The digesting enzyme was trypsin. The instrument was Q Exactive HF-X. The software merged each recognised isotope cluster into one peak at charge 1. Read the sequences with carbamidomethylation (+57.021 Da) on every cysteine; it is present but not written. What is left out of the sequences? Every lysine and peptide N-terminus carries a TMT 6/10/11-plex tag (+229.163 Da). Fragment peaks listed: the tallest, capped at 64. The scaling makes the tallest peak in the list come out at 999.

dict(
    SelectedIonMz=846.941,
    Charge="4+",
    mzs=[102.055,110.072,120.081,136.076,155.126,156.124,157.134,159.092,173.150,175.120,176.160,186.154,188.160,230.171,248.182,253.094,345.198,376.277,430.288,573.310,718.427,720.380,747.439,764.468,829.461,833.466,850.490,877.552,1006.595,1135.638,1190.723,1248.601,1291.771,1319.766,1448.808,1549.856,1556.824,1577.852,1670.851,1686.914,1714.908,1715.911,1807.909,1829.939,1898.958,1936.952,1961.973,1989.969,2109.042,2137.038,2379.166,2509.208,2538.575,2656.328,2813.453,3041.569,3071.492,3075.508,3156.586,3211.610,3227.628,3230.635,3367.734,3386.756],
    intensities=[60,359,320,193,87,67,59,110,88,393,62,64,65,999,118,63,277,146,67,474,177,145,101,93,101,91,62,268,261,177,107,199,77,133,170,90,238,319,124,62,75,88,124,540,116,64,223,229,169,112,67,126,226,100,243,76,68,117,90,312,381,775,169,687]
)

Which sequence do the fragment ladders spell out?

With m/z 846.941 and charge 4+, the precursor has a neutral mass of 3383.735 Da.

From the C-terminus, the y series, with water plus one proton (19.018) as its origin:
y1 175.120: +156.102 = R
y? 764.468: +589.348 = a gap of unknown composition
y? 877.552: +113.084 = L/I
y? 1006.595: +129.043 = E
y? 1135.638: +129.043 = E
y? 1670.851: +535.213 = a gap of unknown composition
y? 1807.909: +137.058 = H
y? 1936.952: +129.043 = E
Going from the last y ion to the whole peptide (MH+): 1447.79 = a gap of unknown composition

b ions in order from the N-terminus, measured from a proton (1.007):
b1 345.198: +344.191 = D with the terminal +229.16
b3 573.310: +228.112 = maybe D + L/I, or E + V, or M + P; order not shown
b4 720.380: +147.070 = F
b5 833.466: +113.086 = L/I
b6 1190.723: +357.257 = K(+229.16)
b7 1319.766: +129.043 = E
b8 1448.808: +129.042 = E
b9 1577.852: +129.044 = E
b10 1714.908: +137.056 = H
b11 1829.939: +115.031 = D
b12 1989.969: +160.030 = C(+57.02)
b13 2137.038: +147.069 = F
b15 2379.166: +242.128 = maybe E + L/I; order not shown

b 2137.038 plus y 1135.638 differs from the neutral mass plus two protons by 113.07 = L/I

Combined: D[gap 228.112]FLKEEEHDCFLEEL[gap 589.348]R. These steps give only the mass of each gap. Mass does not tell L from I, so L stands for either.

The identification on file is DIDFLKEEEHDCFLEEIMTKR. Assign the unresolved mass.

228.112 = ID (calculated 228.111)
589.348 = MTK(tmt) (calculated 589.346)
Whole peptide: calculated 3383.735 Da, measured 3383.735.

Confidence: high, 99%
Labelled peaks: 102.055 (imm E), 110.072 (imm H), 120.081 (imm F), 175.120 (y(1)), 230.171 (tag ion), 253.094 (internal HD), 345.198 (b(1)), 430.288 (a(2)), 573.310 (b(3)), 720.380 (b(4)), 747.439 (y(4)-NH3), 764.468 (y(4)), 833.466 (b(5)), 877.552 (y(5)), 1006.595 (y(6)), 1135.638 (y(7)), 1190.723 (b(6)), 1291.771 (a(7)), 1319.766 (b(7)), 1448.808 (b(8)), 1549.856 (a(9)), 1577.852 (b(9)), 1670.851 (y(11)), 1686.914 (a(10)), 1714.908 (b(10)), 1715.911 (b(10)+i), 1807.909 (y(12)), 1829.939 (b(11)), 1936.952 (y(13)), 1961.973 (a(12)), 1989.969 (b(12)), 2109.042 (a(13)), 2137.038 (b(13)), 2379.166 (b(15))